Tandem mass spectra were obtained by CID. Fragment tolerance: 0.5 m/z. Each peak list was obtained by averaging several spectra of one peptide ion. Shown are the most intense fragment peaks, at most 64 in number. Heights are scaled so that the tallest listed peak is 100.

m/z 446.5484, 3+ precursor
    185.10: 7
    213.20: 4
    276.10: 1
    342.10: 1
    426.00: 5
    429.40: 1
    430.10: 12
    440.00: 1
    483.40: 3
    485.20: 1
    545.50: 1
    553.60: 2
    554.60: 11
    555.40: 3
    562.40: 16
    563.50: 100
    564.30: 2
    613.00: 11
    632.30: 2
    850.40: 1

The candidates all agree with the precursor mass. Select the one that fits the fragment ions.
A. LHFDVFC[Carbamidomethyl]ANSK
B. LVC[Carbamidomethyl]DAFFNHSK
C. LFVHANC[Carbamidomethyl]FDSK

(B)
Matches among the b and y ions: 1 for A, 8 for B and 2 for C.

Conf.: 99%
Assignments: a2 at 185.10 | b2 at 213.20 | y7++ at 426.00 | y8++ at 483.40 | y4 at 485.20 | y9-H2O++ or y9-NH3++ at 554.60 | y9++ at 563.50 | y10++ at 613.00 | y5 at 632.30 | y7 at 850.40